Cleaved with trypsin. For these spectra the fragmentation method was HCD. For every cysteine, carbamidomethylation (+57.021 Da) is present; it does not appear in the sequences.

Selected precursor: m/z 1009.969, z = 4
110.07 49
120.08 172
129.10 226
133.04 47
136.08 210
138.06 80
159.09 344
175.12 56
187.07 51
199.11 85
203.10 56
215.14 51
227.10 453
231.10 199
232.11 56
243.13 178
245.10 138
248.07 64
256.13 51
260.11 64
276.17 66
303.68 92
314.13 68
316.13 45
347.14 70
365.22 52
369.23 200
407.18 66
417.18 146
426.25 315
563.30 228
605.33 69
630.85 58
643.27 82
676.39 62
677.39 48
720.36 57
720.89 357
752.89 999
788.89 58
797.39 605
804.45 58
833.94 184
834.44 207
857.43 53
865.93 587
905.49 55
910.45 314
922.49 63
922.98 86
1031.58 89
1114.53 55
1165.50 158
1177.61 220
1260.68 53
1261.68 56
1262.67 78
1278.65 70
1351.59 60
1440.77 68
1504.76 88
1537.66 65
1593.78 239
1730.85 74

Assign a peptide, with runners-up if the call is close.
* TEFKVDSDDQWGEYSCVFLPEPM(+15.99)GTANIQLHGPPR, probability 99%

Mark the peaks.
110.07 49 imm(H)
120.08 172 imm(F)
129.10 226 ?
133.04 47 imm(C(cam))
136.08 210 imm(Y)
138.06 80 ?
159.09 344 imm(W)
175.12 56 y1
187.07 51 GE internal
199.11 85 PE-CO internal
203.10 56 a2
215.14 51 ?
227.10 453 PE internal
231.10 199 b2
232.11 56 CV-CO internal
243.13 178 ?
245.10 138 PM(+15.99) internal
248.07 64 SC internal
256.13 51 ?
260.11 64 CV internal
276.17 66 FK internal
303.68 92 ?
314.13 68 ?
316.13 45 ?
347.14 70 SCV internal
365.22 52 ?
369.23 200 y3
407.18 66 CVF internal
417.18 146 ?
426.25 315 y4
563.30 228 y5
605.33 69 b5
630.85 58 y12 2+
643.27 82 ?
676.39 62 y6
677.39 48 ?
720.36 57 b6
720.89 357 y14-CH4SO 2+
752.89 999 y14 2+
788.89 58 ?
797.39 605 ?
804.45 58 y7
833.94 184 y16-CH4SO 2+
834.44 207 y16-CH4SO 2+ iso1
857.43 53 y16-NH3 2+
865.93 587 y16 2+
905.49 55 ?
910.45 314 ?
922.49 63 y17 2+
922.98 86 ?
1031.58 89 y9
1114.53 55 ?
1165.50 158 b10
1177.61 220 ?
1260.68 53 y12
1261.68 56 y12 iso1
1262.67 78 y12 iso2
1278.65 70 ?
1351.59 60 b11
1440.77 68 y14-CH4SO
1504.76 88 y14
1537.66 65 b13
1593.78 239 ?
1730.85 74 y16

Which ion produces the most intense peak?
m/z 752.89 = y14 2+; the last 14 residues (PMGTANIQLHGPPR), charge 2+.

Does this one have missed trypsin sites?
1: after K4.

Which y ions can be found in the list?
y1, y3, y4, y5, y6, y7, y9, y12, y14, y16 and y17.